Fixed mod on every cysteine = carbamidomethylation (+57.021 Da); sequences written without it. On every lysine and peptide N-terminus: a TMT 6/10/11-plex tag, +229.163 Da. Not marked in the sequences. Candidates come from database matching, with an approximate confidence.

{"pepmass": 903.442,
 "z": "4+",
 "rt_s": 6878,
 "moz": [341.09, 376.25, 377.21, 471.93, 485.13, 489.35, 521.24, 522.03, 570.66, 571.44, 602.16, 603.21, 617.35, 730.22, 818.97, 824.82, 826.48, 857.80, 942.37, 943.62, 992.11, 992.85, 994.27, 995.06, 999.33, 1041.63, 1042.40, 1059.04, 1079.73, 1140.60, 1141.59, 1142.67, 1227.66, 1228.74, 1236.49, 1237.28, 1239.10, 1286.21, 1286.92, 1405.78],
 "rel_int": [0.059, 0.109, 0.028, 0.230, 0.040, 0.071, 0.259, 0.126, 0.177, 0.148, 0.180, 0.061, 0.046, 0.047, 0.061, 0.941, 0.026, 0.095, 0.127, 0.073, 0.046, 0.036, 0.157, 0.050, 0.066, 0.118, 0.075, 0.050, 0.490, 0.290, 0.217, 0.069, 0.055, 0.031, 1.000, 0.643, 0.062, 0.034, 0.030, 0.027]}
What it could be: {"QEDPQDVVPEEEPEDNSVHTFDDLQLK": "90%"}
Mods: only the fixed ones | Formula: C150[13C]8H242N36[15N]2O58 | Calculated mass: 3609.7364 Da | Bonds covered: 8 of 26 | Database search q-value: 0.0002 | Source protein: RNA helicase (PAPYR_2619, A0ABQ8UPS0) | Precursor neutral mass: 3609.739 Da | Order not fixed by the main ion series: Q1-D3, P4-D6, P9-E12, P13-L24
Fragment assignments: y1 at 376.25 | y1 M+1 at 377.21 | b6++ or y6-H2O++ at 471.93 | y2 at 489.35 | b7++ at 521.24 | b8++ at 570.66 | b3 at 602.16 | b3 M+1 at 603.21 | y3 at 617.35 | y19+++ at 824.82 | y20+++ at 857.80 | b6 at 942.37 | y15++ at 994.27 | b7 at 1041.63 | b8 at 1140.60 | b8 M+1 at 1141.59 | y19++ at 1236.49

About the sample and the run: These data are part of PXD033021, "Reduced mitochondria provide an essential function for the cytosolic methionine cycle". The sample is from Paratrimastix pyriformis. Experimental condition: material: cells; tmt channels: differential centrifugation subcellular fractions (LOPIT). The sample was digested using trypsin. How were the spectra acquired? On Orbitrap Fusion, using CID. Fragment m/z values are accurate only to about 0.5.